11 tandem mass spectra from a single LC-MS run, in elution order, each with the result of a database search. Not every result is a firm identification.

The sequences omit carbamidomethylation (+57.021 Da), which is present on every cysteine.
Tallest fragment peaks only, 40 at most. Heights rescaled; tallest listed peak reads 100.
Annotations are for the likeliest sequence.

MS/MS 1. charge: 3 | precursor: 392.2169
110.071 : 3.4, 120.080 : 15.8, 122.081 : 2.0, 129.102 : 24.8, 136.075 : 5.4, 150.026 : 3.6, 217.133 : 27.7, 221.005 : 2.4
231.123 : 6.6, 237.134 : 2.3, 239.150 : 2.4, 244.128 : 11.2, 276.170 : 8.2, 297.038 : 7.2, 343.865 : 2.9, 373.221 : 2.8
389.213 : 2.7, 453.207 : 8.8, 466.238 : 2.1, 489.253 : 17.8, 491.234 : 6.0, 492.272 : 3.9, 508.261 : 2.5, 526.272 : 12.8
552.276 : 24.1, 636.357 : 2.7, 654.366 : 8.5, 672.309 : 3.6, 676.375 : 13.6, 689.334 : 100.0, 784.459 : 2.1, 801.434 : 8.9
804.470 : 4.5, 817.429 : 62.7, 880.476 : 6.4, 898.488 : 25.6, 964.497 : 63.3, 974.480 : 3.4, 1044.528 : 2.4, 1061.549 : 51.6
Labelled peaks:
- y(5), 689.334
- y(7), 964.497
- y(6), 817.429
- y(8), 1061.549
- y(4), 552.276
- F immonium, 120.080
- y(3), 453.207
- int(FK), 276.170
- Y immonium, 136.075
- y(5)-17, 672.309
- H immonium, 110.071
- int(PFK), 373.221
- int(HVRD), 508.261
- y(8)-17, 1044.528
- int(HV), 237.134
Best candidate: LPFKHVRDY
Certainty: 99%
Calculated monoisotopic mass: 1173.6295 Da
Precursor mass error: -0.5 ppm
Explained intensity: 63%
Bond coverage: 6 of 8
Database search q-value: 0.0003

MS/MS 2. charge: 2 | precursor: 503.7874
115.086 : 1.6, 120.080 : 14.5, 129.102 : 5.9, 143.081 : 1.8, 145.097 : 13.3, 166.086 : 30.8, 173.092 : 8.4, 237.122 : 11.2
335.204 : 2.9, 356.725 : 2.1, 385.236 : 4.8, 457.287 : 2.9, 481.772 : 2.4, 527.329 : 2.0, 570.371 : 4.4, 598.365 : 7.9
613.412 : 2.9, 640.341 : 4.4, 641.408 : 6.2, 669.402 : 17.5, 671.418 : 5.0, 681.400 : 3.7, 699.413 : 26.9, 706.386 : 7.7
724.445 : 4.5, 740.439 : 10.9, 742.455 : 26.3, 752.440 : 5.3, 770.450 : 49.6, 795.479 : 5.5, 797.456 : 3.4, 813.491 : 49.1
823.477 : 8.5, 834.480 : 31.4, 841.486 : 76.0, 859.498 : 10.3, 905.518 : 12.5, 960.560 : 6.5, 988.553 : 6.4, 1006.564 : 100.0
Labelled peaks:
- parent, 1006.564
- b(8), 841.486
- b(7), 770.450
- a(8), 813.491
- y(7), 834.480
- y(1), 166.086
- a(7), 742.455
- F immonium, 120.080
- a(2), 145.097
- y(8), 905.518
- y(2), 237.122
- b(8)-18, 823.477
- b(2), 173.092
- y(6), 706.386
- b(7)-18, 752.440
- b(6)-17, 640.341
Best candidate: TAKEARIAF
Certainty: 90%
Calculated monoisotopic mass: 1005.5607 Da
Precursor mass error: -0.5 ppm
Explained intensity: 75%
Bond coverage: 5 of 8
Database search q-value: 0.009

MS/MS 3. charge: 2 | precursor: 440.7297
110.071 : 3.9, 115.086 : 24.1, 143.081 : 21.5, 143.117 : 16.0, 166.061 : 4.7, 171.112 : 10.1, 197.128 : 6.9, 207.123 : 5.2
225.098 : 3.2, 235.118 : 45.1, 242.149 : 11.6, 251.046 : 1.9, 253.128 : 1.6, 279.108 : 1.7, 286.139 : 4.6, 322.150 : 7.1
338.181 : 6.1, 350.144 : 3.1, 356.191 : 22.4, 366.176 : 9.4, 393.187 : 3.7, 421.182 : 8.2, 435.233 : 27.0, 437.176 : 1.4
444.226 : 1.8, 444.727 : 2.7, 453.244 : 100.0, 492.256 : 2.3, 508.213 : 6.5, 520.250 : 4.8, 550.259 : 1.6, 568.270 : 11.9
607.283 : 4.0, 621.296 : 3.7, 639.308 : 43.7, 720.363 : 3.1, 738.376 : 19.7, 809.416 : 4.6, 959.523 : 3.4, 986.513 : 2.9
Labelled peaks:
- y(4), 453.244
- int(PH), 235.118
- y(6), 639.308
- y(4)-18, 435.233
- a(2), 115.086
- y(3), 356.191
- b(2), 143.081
- y(7), 738.376
- int(AV-28), 143.117
- y(5), 568.270
- b(3), 242.149
- int(AV), 171.112
- b(8)-18^2, 366.176
- int(ADPH), 421.182
- int(PHS), 322.150
- y(3)-18, 338.181
- int(PH-28), 207.123
- int(VAD), 286.139
- y(8), 809.416
- H immonium, 110.071
- y(6)-18, 621.296
- int(HS), 225.098
- int(DPH), 350.144
- y(7)-18, 720.363
- y(5)-18, 550.259
- int(DPHS), 437.176
Best candidate: AAVADPHSL
Certainty: 99%
Calculated monoisotopic mass: 879.4450 Da
Precursor mass error: -0.2 ppm
Explained intensity: 90%
Bond coverage: 6 of 8
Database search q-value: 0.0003

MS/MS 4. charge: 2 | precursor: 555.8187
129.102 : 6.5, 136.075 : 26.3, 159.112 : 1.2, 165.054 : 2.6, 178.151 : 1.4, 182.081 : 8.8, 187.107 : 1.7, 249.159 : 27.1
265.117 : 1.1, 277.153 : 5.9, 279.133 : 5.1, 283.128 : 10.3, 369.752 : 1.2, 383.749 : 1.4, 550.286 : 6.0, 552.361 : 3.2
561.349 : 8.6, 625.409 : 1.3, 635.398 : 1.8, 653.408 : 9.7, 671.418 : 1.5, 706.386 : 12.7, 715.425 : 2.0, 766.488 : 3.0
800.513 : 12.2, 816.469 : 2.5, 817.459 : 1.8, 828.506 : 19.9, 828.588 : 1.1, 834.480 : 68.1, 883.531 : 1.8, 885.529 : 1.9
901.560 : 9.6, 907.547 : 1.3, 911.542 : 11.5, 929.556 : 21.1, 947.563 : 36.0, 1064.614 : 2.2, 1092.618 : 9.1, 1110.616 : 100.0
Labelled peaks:
- y(7), 834.480
- y(8), 947.563
- a(2), 249.159
- Y immonium, 136.075
- b(8), 929.556
- b(7), 828.506
- y(6), 706.386
- a(7), 800.513
- b(8)-18, 911.542
- y(2), 283.128
- a(8), 901.560
- y(1), 182.081
- b(4), 561.349
- y(5), 550.286
- b(2), 277.153
- y(7)-18, 816.469
- b(6), 715.425
- y(7)-17, 817.459
- y(2)-18, 265.117
Best candidate: YLKRPGLTY
Certainty: 99%
Calculated monoisotopic mass: 1109.6233 Da
Precursor mass error: -0.4 ppm
Explained intensity: 65%
Bond coverage: 7 of 8
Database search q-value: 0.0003

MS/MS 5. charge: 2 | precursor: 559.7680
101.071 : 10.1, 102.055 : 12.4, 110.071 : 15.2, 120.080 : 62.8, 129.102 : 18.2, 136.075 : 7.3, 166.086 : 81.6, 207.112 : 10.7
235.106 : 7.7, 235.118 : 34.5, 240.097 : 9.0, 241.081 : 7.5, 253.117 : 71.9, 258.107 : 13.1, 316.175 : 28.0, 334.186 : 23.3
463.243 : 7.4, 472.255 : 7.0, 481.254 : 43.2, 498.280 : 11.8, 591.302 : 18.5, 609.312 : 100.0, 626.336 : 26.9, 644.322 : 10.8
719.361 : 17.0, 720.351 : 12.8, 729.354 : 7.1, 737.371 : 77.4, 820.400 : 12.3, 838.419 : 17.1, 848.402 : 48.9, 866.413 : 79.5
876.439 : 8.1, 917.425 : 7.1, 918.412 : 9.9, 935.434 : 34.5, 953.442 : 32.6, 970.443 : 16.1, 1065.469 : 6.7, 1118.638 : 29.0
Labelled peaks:
- b(5), 609.312
- y(1), 166.086
- b(7), 866.413
- b(6), 737.371
- y(2), 253.117
- F immonium, 120.080
- b(7)-18, 848.402
- b(4), 481.254
- b(8)-18, 935.434
- b(2), 235.118
- b(8), 953.442
- b(3)-18, 316.175
- b(3), 334.186
- b(5)-18, 591.302
- a(7), 838.419
- b(6)-18, 719.361
- H immonium, 110.071
- int(QE), 258.107
- b(6)-17, 720.351
- E immonium, 102.055
- Q immonium, 101.071
- int(QE-18), 240.097
- y(2)-18, 235.106
- b(4)-18, 463.243
- int(PVFQQE), 729.354
- int(PVFQ), 472.255
Best candidate: HPVFQQESF
Certainty: 99%
Calculated monoisotopic mass: 1117.5193 Da
Precursor mass error: +2.0 ppm
Explained intensity: 83%
Bond coverage: 7 of 8
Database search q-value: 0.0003

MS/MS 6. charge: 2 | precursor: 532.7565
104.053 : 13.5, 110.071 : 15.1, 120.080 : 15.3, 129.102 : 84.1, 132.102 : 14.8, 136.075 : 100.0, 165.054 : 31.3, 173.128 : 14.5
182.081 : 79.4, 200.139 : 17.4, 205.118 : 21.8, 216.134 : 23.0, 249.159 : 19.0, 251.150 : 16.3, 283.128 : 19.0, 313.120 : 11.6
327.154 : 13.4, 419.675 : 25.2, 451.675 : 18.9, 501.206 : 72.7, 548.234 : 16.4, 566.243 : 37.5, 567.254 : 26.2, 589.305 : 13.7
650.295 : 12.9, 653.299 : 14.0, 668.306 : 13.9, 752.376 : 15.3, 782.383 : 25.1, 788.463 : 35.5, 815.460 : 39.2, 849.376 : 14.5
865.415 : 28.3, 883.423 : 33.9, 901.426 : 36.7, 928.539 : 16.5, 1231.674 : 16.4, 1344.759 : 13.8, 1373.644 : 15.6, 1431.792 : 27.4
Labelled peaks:
- Y immonium, 136.075
- y(1), 182.081
- y(5), 566.243
- b(8), 883.423
- b(8)-18, 865.415
- int(PWPDA), 567.254
- b(7), 782.383
- b(2), 216.134
- y(2), 283.128
- y(5)-18, 548.234
- y(7), 849.376
- int(PWPDAT), 668.306
Best candidate: SKPWPDATY
Certainty: 80%

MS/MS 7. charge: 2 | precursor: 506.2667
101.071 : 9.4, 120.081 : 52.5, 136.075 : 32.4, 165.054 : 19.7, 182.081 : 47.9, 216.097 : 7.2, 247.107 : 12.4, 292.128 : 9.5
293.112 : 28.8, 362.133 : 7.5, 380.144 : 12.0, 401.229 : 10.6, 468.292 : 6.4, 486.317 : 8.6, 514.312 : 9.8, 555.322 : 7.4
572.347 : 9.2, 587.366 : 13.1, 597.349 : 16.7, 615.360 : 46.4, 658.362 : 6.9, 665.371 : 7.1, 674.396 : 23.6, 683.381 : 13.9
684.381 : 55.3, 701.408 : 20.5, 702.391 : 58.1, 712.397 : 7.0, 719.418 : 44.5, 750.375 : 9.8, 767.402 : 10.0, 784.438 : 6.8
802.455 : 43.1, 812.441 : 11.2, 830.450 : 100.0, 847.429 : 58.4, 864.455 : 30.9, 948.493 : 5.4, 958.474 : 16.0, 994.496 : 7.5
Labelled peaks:
- b(7), 830.450
- y(7)-17, 847.429
- b(6), 702.391
- b(6)-18, 684.381
- F immonium, 120.081
- y(1), 182.081
- b(5), 615.360
- a(7), 802.455
- Y immonium, 136.075
- y(7), 864.455
- y(2)-17, 293.112
- a(6), 674.396
- b(5)-18, 597.349
- int(PRITSQ), 683.381
- a(5), 587.366
- y(3)-17, 380.144
- b(7)-18, 812.441
- b(3), 401.229
- y(6), 767.402
- y(6)-17, 750.375
- b(4), 514.312
- y(2)-18, 292.128
- Q immonium, 101.071
- a(4), 486.317
- int(PRITS), 555.322
- int(SQ), 216.097
- int(PRIT), 468.292
Best candidate: FPRITSQY
Certainty: 99%
Calculated monoisotopic mass: 1010.5185 Da
Precursor mass error: +0.3 ppm
Explained intensity: 81%
Bond coverage: 7 of 7
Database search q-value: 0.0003

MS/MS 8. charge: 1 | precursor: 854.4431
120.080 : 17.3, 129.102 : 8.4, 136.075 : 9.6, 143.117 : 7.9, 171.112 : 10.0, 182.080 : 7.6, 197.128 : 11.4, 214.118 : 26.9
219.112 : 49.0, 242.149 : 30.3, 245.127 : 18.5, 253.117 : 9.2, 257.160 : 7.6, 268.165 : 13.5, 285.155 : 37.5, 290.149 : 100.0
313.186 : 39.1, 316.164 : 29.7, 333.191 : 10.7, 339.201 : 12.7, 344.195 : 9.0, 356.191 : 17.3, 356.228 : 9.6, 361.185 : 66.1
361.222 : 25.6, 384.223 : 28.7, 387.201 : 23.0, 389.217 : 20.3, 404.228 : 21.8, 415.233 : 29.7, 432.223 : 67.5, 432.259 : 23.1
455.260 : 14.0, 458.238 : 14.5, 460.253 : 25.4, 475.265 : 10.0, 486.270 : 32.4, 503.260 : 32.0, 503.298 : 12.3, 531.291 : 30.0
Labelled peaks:
- b(3), 290.149
- b(2), 219.112
- int(AAVA), 313.186
- int(AAAA), 285.155
- int(AAV), 242.149
- b(6), 531.291
- int(AAA), 214.118
- a(4), 361.222
- b(5), 460.253
- a(5), 432.259
- b(4), 389.217
- F immonium, 120.080
- a(6), 503.298
- Y immonium, 136.075
- y(2), 253.117
- y(1), 182.080
Best candidate: FAAVAAAAY
Certainty: 95%
Calculated monoisotopic mass: 853.4334 Da
Precursor mass error: +2.8 ppm
Explained intensity: 48%
Bond coverage: 7 of 8
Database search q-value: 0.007

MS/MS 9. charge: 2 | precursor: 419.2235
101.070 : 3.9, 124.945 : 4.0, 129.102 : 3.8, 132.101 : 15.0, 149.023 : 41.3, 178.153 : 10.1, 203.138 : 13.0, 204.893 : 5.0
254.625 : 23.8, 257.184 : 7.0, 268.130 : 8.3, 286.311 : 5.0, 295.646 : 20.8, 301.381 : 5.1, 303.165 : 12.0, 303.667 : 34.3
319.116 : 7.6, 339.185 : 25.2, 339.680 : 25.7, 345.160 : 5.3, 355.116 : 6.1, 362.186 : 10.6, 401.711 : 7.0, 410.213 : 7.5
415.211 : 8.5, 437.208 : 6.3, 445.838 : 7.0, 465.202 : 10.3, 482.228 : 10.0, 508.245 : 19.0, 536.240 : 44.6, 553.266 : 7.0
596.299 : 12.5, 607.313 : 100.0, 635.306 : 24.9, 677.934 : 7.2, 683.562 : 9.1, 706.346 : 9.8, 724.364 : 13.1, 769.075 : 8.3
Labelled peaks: no assignments
Best candidate: unassigned

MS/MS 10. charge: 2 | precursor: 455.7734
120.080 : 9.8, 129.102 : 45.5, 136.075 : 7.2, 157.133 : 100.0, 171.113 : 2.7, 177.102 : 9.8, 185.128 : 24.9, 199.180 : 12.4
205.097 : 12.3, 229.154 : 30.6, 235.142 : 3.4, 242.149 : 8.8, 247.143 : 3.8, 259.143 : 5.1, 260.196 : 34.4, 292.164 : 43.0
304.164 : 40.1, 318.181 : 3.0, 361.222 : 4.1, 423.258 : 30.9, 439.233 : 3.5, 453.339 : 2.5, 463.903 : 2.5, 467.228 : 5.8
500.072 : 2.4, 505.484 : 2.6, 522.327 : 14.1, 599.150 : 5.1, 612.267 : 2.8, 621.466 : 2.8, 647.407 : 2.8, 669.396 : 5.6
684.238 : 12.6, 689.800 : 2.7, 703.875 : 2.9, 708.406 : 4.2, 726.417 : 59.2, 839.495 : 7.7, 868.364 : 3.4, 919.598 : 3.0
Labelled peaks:
- a(2), 157.133
- y(6), 726.417
- int(YK), 292.164
- int(GFV), 304.164
- y(2), 260.196
- y(3), 423.258
- b(2), 185.128
- y(4), 522.327
- int(GF), 205.097
- F immonium, 120.080
- int(GF-28), 177.102
- b(3), 242.149
- y(7), 839.495
- Y immonium, 136.075
- int(GFVY), 467.228
- y(5), 669.396
- int(FV), 247.143
- int(LGF), 318.181
- int(LG), 171.113
Best candidate: ALGFVYKL
Certainty: 90%
Other candidates: ALGFVLYK (5%)
Calculated monoisotopic mass: 909.5324 Da
Precursor mass error: -0.2 ppm
Explained intensity: 73%
Bond coverage: 6 of 7
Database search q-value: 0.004

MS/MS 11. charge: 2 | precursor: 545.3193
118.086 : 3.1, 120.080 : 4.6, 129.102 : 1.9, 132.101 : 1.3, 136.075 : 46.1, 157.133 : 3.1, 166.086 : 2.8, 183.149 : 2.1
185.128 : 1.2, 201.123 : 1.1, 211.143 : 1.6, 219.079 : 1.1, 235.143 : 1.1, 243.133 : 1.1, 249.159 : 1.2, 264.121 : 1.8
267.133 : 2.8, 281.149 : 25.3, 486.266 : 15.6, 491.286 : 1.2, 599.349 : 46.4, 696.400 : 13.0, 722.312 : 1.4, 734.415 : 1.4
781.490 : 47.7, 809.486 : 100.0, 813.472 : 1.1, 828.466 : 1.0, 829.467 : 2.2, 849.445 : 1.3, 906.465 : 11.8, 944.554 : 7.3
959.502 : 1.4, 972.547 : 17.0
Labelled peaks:
- b(7), 809.486
- a(7), 781.490
- b(5), 599.349
- Y immonium, 136.075
- y(2), 281.149
- b(8), 972.547
- b(4), 486.266
- b(6), 696.400
- a(8), 944.554
- y(1), 118.086
- int(LP-28), 183.149
- int(LP), 211.143
- y(4), 491.286
Best candidate: RTLDLPIYV
Certainty: 90%
Calculated monoisotopic mass: 1088.6230 Da
Precursor mass error: +1.0 ppm
Explained intensity: 87%
Bond coverage: 5 of 8
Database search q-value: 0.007

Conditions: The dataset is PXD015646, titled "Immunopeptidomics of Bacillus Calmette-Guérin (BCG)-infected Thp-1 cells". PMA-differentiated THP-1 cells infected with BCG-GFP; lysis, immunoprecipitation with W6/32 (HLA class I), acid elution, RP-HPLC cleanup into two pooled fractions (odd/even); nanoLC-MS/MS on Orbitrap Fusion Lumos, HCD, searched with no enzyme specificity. Sample details: organism: Homo sapiens infected with Mycobacterium bovis BCG; strain: THP-1; material: macrophage-like cells (PMA-differentiated); treatment: infection with BCG-GFP; extract: HLA class I-bound peptides (W6/32 immunoprecipitation); fraction: pooled odd HPLC fractions. Which protease was used? None; the peptides were measured undigested. Instrument: Orbitrap Fusion Lumos.